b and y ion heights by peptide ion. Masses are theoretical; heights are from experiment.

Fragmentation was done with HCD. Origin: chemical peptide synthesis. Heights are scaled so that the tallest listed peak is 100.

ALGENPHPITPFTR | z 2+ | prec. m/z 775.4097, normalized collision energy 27
1. 175.119 / 6 (y1)
2. 185.128 / 3 (b2)
3. 242.150 / 1 (b3)
4. 371.193 / 3 (b4)
5. 416.240 / 2 (y7++)
6. 484.769 / 14 (y8++)
7. 485.235 / 9 (b5)
8. 520.288 / 20 (y4)
9. 533.296 / 19 (y9++)
10. 582.288 / 4 (b6)
11. 590.317 / 10 (y10++)
12. 621.336 / 14 (y5)
13. 654.838 / 4 (y11++)
14. 683.349 / 27 (y12++)
15. 719.347 / 42 (b7)
16. 734.420 / 4 (y6)
17. 739.891 / 5 (y13++)
18. 831.472 / 100 (y7)
19. 929.484 / 10 (b9)
20. 968.531 / 12 (y8)
21. 1030.532 / 11 (b10)
22. 1065.584 / 40 (y9)
23. 1179.627 / 4 (y10)
24. 1365.691 / 1 (y12)

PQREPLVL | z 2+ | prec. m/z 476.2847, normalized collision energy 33
1. 132.102 / 16 (y1)
2. 226.119 / 3 (b2)
3. 231.170 / 14 (y2)
4. 256.135 / 10 (b4++)
5. 304.661 / 48 (b5++)
6. 361.203 / 56 (b6++)
7. 382.220 / 5 (b3)
8. 410.737 / 9 (b7++)
9. 511.262 / 22 (b4)
10. 608.315 / 11 (b5)
11. 721.399 / 100 (b6)
12. 726.451 / 5 (y6)
13. 820.468 / 22 (b7)
14. 854.509 / 9 (y7)

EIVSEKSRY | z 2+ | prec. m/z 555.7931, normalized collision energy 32
1. 182.081 / 9 (y1)
2. 243.134 / 40 (b2)
3. 277.158 / 1 (y4++)
4. 338.182 / 2 (y2)
5. 341.680 / 2 (y5++)
6. 342.202 / 4 (b3)
7. 385.196 / 30 (y6++)
8. 425.214 / 13 (y3)
9. 429.234 / 2 (b4)
10. 434.730 / 48 (y7++)
11. 465.256 / 18 (b8++)
12. 491.272 / 9 (y8++)
13. 553.309 / 27 (y4)
14. 682.352 / 25 (y5)
15. 769.384 / 100 (y6)
16. 868.452 / 86 (y7)
17. 981.536 / 2 (y8)

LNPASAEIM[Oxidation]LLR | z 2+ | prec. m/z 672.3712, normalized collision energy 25
1. 175.119 / 2 (y1)
2. 228.134 / 10 (b2)
3. 396.224 / 2 (b4)
4. 548.323 / 2 (y4)
5. 558.808 / 100 (y10++)
6. 615.829 / 3 (y11++)
7. 661.407 / 3 (y5)
8. 790.449 / 4 (y6)
9. 861.486 / 4 (y7)
10. 948.518 / 11 (y8)
11. 1019.555 / 3 (y9)
12. 1116.608 / 13 (y10)

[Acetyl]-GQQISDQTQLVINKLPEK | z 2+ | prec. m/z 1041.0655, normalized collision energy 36
1. 147.113 / 13 (y1)
2. 228.098 / 97 (b2)
3. 276.155 / 9 (y2)
4. 356.156 / 89 (b3)
5. 373.208 / 100 (y3)
6. 469.241 / 41 (b4)
7. 486.292 / 20 (y4)
8. 556.273 / 6 (b5)
9. 614.387 / 9 (y5)
10. 728.430 / 14 (y6)
11. 841.514 / 15 (y7)
12. 900.406 / 6 (b8)
13. 940.583 / 8 (y8)
14. 1053.667 / 8 (y9)
15. 1141.548 / 5 (b10)
16. 1181.725 / 4 (y10)
17. 1282.773 / 6 (y11)
18. 1612.891 / 7 (y14)

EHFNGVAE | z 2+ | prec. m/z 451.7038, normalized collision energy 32
1. 148.060 / 100 (y1)
2. 219.098 / 60 (y2)
3. 267.109 / 35 (b2)
4. 414.177 / 18 (b3)
5. 528.220 / 4 (b4)
6. 585.242 / 45 (b5)
7. 684.310 / 26 (b6)
8. 755.347 / 5 (b7)

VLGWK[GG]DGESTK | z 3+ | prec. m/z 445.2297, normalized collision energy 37
1. 147.113 / 33 (y1)
2. 213.160 / 21 (b2)
3. 248.160 / 28 (y2)
4. 261.132 / 2 (y5++)
5. 270.181 / 4 (b3)
6. 335.193 / 46 (y3)
7. 439.714 / 5 (y7++)
8. 464.235 / 8 (y4)
9. 521.257 / 64 (y5)
10. 532.754 / 10 (y8++)
11. 561.265 / 4 (y9++)
12. 636.284 / 100 (y6)
13. 878.421 / 36 (y7)
14. 1064.501 / 4 (y8)
15. 1121.522 / 5 (y9)

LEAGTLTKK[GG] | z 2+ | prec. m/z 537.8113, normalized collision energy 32
1. 243.134 / 81 (b2)
2. 261.156 / 12 (y1)
3. 314.171 / 9 (b3)
4. 352.719 / 2 (y5++)
5. 371.193 / 2 (b4)
6. 381.229 / 1 (y6++)
7. 389.251 / 28 (y2)
8. 407.737 / 6 (b8++)
9. 481.269 / 1 (y8++)
10. 490.298 / 36 (y3)
11. 603.382 / 22 (y4)
12. 704.430 / 17 (y5)
13. 761.452 / 37 (y6)
14. 814.467 / 18 (b8)
15. 832.489 / 100 (y7)
16. 961.531 / 15 (y8)

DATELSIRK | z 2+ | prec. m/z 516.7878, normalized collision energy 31
1. 147.113 / 25 (y1)
2. 187.071 / 52 (b2)
3. 288.119 / 31 (b3)
4. 303.214 / 10 (y2)
5. 308.711 / 7 (y5++)
6. 373.232 / 12 (y6++)
7. 416.298 / 13 (y3)
8. 417.162 / 16 (b4)
9. 423.756 / 100 (y7++)
10. 443.735 / 3 (b8++)
11. 459.274 / 31 (y8++)
12. 503.330 / 90 (y4)
13. 530.246 / 5 (b5)
14. 616.414 / 88 (y5)
15. 745.457 / 58 (y6)
16. 846.504 / 37 (y7)
17. 886.463 / 5 (b8)

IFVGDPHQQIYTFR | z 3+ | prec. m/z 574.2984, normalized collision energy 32
1. 175.119 / 7 (y1)
2. 261.160 / 35 (b2)
3. 322.187 / 3 (y2)
4. 360.228 / 1 (b3)
5. 423.235 / 6 (y3)
6. 532.277 / 1 (b5)
7. 546.783 / 27 (y8++)
8. 586.298 / 17 (y4)
9. 595.309 / 100 (y9++)
10. 681.333 / 9 (y11++)
11. 699.382 / 7 (y5)
12. 730.868 / 23 (y12++)
13. 804.402 / 9 (y13++)
14. 827.441 / 13 (y6)
15. 955.500 / 21 (y7)
16. 1092.558 / 3 (y8)
17. 1189.611 / 3 (y9)